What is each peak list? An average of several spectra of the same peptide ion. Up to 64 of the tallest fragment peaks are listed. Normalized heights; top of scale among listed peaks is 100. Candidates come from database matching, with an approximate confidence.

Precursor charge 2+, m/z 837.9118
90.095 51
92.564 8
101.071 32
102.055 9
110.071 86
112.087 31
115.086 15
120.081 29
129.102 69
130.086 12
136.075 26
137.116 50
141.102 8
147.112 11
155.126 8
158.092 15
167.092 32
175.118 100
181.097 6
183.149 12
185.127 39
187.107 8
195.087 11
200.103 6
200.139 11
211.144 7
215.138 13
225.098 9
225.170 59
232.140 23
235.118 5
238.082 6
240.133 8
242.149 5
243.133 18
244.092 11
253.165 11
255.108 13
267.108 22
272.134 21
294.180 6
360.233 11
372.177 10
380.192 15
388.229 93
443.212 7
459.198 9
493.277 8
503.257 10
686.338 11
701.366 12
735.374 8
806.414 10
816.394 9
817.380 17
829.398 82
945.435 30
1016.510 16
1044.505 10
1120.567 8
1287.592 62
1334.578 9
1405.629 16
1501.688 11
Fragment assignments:
175.118 → y1
388.229 → y3
503.257 → y4
1334.578 → y12
1405.629 → y13
686.338 → b7
817.380 → b8
945.435 → b9
1044.505 → b10
1287.592 → b12
158.092 → y1-NH3
272.134 → y2-NH3
1501.688 → y14-NH3
253.165 → b2-NH3
1016.510 → a10
829.398 → precursor-NH3(2+)
200.103 → int. AAG
101.071 → Q immonium
112.087 → R-NH3 immonium
Matches:
- RIAAGC(+57.02)GMQVQDVNR: 0.99
Mods: carbamidomethylation on C6
Calculated mass: 1673.8090 Da
Protein: Signal recognition particle protein (ffh, P0AGD7)
Location: 401-415
Taxon: Escherichia coli
Order taken from the database: R1-I2, A4-G7, V13-N14

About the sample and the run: The biological material was derived from Escherichia coli. Peptides were fragmented with HCD.